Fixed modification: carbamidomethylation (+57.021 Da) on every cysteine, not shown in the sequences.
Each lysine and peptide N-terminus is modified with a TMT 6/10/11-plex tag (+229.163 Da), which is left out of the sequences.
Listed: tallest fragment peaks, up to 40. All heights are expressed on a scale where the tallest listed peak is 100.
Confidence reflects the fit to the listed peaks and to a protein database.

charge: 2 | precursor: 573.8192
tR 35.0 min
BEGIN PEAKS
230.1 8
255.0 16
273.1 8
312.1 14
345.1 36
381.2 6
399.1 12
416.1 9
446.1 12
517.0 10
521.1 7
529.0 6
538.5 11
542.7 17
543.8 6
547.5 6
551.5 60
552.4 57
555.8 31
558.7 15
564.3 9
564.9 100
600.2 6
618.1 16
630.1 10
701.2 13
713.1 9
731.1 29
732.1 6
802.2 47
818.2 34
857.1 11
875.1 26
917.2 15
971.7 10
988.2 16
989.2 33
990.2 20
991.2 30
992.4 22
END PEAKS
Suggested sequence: DTATLSGPR
Match probability: 0.99
Modified residues: only the fixed ones
Error: -0.4 ppm
Explained intensity: 49%
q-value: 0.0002
Residues the ladder does not order: P8-R9
Ion assignments:
- y4, 416.1
- y5, 529.0
- y6, 630.1
- y7, 701.2
- y8, 802.2
- b1, 345.1
- b2, 446.1
- b3, 517.0
- b4, 618.1
- b5, 731.1
- b6, 818.2
- b7, 875.1
- y2-NH3, 255.0
- y3-NH3, 312.1
- b4-H2O, 600.2
- b5-H2O, 713.1
- precursor-H2O 2+, 564.9
- b5 isotope, 732.1

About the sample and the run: Biological source: Mus musculus. The digestion used trypsin. MS2 fragmentation method: CID. Low-resolution MS/MS; allow 0.5 m/z on fragment masses.